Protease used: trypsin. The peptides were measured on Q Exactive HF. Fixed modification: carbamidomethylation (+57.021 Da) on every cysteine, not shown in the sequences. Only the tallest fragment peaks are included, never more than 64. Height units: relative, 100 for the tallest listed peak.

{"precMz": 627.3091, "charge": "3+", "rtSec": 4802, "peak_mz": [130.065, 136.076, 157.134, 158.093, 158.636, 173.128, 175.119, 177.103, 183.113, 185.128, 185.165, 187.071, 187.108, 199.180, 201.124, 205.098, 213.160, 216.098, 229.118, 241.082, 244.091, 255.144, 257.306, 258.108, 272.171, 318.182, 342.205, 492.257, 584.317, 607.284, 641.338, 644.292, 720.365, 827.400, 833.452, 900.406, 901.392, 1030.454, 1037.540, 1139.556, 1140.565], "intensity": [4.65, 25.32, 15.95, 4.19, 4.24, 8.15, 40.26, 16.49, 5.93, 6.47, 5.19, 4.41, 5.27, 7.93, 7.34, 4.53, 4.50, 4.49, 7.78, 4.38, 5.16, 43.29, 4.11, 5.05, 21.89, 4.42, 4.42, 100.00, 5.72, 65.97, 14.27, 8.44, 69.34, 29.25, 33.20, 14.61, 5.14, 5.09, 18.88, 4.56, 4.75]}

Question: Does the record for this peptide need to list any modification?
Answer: No, none to report.

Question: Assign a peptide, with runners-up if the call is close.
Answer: LSQEDAAQGFLLDGYPR (0.99)

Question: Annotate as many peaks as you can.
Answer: 492.257 (y4), 720.365 (y6), 607.284 (y5), 255.144 (y2-NH3), 175.119 (y1), 833.452 (y7), 136.076 (immonium Y), 272.171 (y2), 1037.540 (y9), 177.103 (internal GF-CO), 900.406 (b9), 644.292 (b6), 173.128 (a2), 229.118 (internal LD), 201.124 (b2), 183.113 (b2-H2O), 1030.454 (b10-NH3), 258.108 (internal QE), 205.098 (internal GF), 216.098 (internal SQ), 318.182 (internal GFL), 342.205 (internal LLD), 187.071 (internal DA), 158.093 (y1-NH3)

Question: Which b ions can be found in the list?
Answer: b2, b6 and b9.

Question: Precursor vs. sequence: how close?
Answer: The m/z calculates to 627.3110, so the error is -3.0 ppm.

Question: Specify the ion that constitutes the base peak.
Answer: The ion at m/z 492.257 is y4, corresponding to the last 4 residues (GYPR), charge 1+.

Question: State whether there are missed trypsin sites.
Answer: Zero missed sites.